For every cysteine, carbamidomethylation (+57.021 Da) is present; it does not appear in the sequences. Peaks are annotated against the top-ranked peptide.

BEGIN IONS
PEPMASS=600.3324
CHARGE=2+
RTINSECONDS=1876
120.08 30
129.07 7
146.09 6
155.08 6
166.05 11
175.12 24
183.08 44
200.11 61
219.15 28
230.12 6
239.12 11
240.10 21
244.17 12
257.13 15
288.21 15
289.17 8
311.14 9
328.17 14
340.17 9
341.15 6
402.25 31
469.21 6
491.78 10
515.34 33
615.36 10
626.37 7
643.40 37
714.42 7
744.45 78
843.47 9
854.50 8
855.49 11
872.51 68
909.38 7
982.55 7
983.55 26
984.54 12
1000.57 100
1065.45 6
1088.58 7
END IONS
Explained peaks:
mz,ion
175.12,y1
288.21,y2
402.25,y3
515.34,y4
643.40,y5
744.45,y6
872.51,y7
1000.57,y8
200.11,b2
328.17,b3
626.37,y5-NH3
854.50,y7-H2O
982.55,y8-H2O
983.55,y8-NH3
491.78,y8-H2O++
183.08,b2-NH3
311.14,b3-NH3
230.12,int(QT)
257.13,int(QQ)
What it could be:
1. AQQQTQLNLR, probability 99%
Elemental formula: C49H86N18O17 | Share of listed intensity explained: 72% | Taxon: Homo sapiens | Residues the ladder does not order: A1-Q2

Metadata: The sample originates from Homo sapiens. The technique used to fragment the peptides was HCD.